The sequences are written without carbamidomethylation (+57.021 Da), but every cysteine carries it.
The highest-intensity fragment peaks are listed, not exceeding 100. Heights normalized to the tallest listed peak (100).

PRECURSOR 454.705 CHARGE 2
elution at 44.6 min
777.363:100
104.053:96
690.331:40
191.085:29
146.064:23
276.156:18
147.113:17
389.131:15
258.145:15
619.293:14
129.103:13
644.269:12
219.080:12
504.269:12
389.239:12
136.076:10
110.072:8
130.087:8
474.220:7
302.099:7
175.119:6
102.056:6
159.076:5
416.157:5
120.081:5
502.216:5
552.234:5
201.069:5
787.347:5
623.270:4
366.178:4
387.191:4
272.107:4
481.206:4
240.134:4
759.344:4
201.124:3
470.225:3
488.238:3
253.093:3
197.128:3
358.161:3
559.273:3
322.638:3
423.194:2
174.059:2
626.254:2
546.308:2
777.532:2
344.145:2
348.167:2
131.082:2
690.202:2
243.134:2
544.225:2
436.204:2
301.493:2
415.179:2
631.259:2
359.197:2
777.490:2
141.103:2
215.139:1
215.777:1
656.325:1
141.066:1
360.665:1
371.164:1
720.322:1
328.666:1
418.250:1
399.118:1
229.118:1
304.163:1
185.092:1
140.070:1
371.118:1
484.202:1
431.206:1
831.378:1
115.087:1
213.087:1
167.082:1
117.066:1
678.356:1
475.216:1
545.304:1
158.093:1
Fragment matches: [(102.056, "imm E"), (104.053, "imm M"), (129.103, "y1-H2O"), (130.087, "y1-NH3"), (131.082, "internal-SA-CO"), (141.066, "internal-SA-H2O"), (147.113, "y1"), (159.076, "internal-SA"), (191.085, "a2"), (201.069, "b2-H2O"), (201.124, "internal-DI-CO"), (215.139, "internal-IE-CO"), (219.080, "b2"), (229.118, "internal-DI"), (243.134, "internal-IE"), (258.145, "y2-H2O"), (272.107, "b3-H2O"), (276.156, "y2"), (302.099, "internal-ADD"), (344.145, "internal-DDI"), (358.161, "internal-DIE"), (389.131, "internal-SADD"), (389.239, "y3"), (415.179, "internal-ADDI"), (504.269, "y4"), (619.293, "y5"), (690.331, "y6"), (777.363, "y7")]
Likeliest peptide: MSADDIEK 0.99
Elemental formula: C36H61N9O16S
Calculated monoisotopic mass: 907.3957 Da
Share of listed intensity explained: 70%
Precursor neutral mass: 907.395 Da

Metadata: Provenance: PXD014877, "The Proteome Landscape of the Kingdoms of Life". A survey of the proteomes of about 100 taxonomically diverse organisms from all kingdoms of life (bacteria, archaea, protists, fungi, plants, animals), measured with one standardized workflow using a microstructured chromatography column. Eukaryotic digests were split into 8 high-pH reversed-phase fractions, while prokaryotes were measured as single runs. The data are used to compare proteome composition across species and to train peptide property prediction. Conditions of this sample: organism: Gallus gallus; fraction: high-pH fraction 7. Digested with trypsin. Fragment spectra were generated by HCD and measured on Q Exactive.